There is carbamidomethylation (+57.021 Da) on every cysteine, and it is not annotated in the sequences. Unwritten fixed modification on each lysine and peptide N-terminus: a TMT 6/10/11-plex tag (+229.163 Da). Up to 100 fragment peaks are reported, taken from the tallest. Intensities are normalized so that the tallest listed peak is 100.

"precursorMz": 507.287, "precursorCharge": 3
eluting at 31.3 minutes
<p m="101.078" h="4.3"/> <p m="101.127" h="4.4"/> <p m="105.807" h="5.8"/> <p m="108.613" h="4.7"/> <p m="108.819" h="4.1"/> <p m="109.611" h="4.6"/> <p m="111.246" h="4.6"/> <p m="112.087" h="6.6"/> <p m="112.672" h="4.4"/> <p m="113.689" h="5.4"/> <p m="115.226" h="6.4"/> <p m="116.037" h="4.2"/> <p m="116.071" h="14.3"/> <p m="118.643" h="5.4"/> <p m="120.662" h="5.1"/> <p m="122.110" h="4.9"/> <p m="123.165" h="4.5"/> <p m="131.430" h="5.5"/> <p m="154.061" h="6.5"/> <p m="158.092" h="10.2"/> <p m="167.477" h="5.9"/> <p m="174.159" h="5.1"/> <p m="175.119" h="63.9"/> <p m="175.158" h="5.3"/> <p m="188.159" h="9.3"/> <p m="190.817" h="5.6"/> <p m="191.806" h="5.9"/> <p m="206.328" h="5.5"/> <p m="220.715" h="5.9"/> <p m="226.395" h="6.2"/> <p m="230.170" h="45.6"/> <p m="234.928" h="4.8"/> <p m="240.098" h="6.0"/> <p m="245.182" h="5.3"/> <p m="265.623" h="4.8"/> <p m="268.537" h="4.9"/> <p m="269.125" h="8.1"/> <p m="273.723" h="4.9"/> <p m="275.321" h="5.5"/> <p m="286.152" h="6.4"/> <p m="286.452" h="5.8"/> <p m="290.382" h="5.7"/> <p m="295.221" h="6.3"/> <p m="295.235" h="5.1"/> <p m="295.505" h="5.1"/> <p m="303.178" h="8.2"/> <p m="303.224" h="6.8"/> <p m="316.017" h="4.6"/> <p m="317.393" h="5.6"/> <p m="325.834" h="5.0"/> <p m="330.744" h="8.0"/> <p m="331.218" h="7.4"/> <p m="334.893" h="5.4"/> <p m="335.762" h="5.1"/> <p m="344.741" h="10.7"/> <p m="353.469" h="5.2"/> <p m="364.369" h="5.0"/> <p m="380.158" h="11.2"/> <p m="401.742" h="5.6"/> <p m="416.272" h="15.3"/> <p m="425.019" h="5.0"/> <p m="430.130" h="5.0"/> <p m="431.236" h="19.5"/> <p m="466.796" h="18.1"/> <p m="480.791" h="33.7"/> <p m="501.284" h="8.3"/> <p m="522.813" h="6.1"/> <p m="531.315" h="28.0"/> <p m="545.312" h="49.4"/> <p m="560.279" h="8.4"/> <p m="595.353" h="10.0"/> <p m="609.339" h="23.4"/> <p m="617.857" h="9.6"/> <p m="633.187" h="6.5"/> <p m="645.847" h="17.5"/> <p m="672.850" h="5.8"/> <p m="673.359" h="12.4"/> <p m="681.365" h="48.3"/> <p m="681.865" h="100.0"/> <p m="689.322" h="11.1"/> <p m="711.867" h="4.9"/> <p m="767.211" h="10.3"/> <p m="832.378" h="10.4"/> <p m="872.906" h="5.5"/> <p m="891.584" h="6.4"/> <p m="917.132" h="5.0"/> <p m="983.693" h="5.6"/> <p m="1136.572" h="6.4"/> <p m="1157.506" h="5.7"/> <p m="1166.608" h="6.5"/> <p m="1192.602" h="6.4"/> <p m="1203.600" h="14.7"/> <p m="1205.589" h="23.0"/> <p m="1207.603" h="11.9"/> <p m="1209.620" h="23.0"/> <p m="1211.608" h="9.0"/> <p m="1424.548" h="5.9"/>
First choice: TKE(+14.02)EEQQR
P(correct): 0.90
PTMs: methylation on E3; Molecular formula: C58[13C]8H112N16[15N]2O22; Monoisotopic mass: 1518.8408 Da; Explained intensity: 33%; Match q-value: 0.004
What each peak is:
  112.087 imm. R-NH3
  158.092 y1-NH3+
  175.119 y1+
  230.170 whole tag
  286.152 y2-NH3+
  303.178 y2+
  303.224 a1+
  331.218 b1+
  344.741 b2++
  416.272 b3++
  431.236 y3+
  480.791 b4++
  501.284 precursor-H2O+++
  545.312 b5++
  560.279 y4+
  609.339 b6++
  689.322 y5+
  832.378 y6+

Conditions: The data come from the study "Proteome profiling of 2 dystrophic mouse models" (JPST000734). The sample under study is from Mus musculus. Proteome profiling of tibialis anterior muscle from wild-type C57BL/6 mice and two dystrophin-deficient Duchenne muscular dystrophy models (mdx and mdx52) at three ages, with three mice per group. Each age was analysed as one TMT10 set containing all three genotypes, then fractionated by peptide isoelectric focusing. Conditions of this sample: strain: C57BL/6 background; material: tibialis anterior muscle; health: mixed: healthy and Duchenne muscular dystrophy models; time: 80 weeks of age; multiplexed genotypes: wild type, mdx, mdx52 (3 mice each). The digestion used trypsin. Instrument = Q Exactive; fragmentation = HCD.